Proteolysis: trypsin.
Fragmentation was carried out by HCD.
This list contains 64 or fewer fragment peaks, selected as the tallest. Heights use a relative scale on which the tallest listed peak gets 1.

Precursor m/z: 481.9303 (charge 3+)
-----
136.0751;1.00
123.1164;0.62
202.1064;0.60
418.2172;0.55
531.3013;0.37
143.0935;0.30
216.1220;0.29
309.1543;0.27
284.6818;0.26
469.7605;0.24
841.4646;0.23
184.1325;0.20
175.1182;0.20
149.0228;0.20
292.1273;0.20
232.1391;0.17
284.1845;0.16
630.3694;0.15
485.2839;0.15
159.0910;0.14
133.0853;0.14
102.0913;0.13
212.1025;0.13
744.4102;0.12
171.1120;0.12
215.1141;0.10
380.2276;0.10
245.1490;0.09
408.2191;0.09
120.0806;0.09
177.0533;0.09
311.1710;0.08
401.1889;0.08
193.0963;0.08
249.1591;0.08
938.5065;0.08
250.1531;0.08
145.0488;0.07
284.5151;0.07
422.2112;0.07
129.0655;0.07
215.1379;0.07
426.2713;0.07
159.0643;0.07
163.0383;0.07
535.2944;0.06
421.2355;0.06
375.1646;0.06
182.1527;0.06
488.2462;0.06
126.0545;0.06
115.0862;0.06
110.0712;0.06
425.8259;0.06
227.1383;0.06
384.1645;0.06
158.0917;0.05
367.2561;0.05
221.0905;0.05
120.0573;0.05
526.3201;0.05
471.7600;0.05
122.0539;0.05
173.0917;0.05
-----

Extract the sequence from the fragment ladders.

With a charge of 3+, the precursor at m/z 481.9303 amounts to 1442.769 Da as a neutral molecule.

The y ladder begins at 19.018 (water plus a proton) and is read from the C-terminus:
y1 175.1182: +156.1004 = R
y2 232.1391: +57.0209 = G
y3 418.2172: +186.0781 = W
y4 531.3013: +113.0841 = L/I
y5 630.3694: +99.0681 = V
y6 744.4102: +114.0408 = N
y7 841.4646: +97.0544 = P
MH+ minus the last y ion: 602.31 = a gap that this step does not resolve

The b series is read from the N-terminus and starts from a proton (1.007):
b? 129.0655: +128.0582 = perhaps Q, or A + G (order unknown)
b? 292.1273: +163.0618 = Y

Between the cleavages of b 292.1273 and y 841.4646, by the precursor mass: 311.19 = a gap that this step does not resolve

Result: [gap 128.0582]Y[gap 311.19]PNVLWGR, incomplete where a mass is shown. L is written for L/I.

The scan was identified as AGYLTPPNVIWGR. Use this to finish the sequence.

Gap 128.0582 -> AG (128.059)
Gap 311.19 -> LTP (311.185)
Whole peptide: calculated 1442.767 Da, measured 1442.769.

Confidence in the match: 0.99
Labelled peaks: 129.0655 = b2; 136.0751 = immonium Y; 158.0917 = y1-NH3; 159.0910 = immonium W; 175.1182 = y1; 193.0963 = internal-GY-CO; 212.1025 = internal-PN; 215.1141 = y2-NH3; 215.1379 = internal-LT; 221.0905 = internal-GY; 232.1391 = y2; 292.1273 = b3; 309.1543 = internal-PPN; 311.1710 = internal-PNV; 401.1889 = y3-NH3; 408.2191 = internal-PPNV; 418.2172 = y3; 421.2355 = y7(2+); 469.7605 = y8(2+); 488.2462 = b5-H2O; 531.3013 = y4; 630.3694 = y5; 744.4102 = y6; 841.4646 = y7